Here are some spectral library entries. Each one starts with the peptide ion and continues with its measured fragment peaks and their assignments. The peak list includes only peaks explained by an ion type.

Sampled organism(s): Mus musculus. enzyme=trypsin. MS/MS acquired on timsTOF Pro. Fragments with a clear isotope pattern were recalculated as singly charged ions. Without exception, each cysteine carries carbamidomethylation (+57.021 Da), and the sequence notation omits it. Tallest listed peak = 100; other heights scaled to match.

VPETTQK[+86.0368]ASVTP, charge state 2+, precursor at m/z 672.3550
217.117 3 y2+
326.175 2 b3+
427.219 3 b4+
656.313 8 b6+
870.444 4 b7+
941.489 26 b8+
1001.524 2 y9-NH3+
1010.511 10 b9-H2O+
1028.536 4 b9+
1109.587 13 b10-H2O+
1127.595 20 b10+
1210.630 8 b11-H2O+
1228.642 100 b11+
Probability: 0.90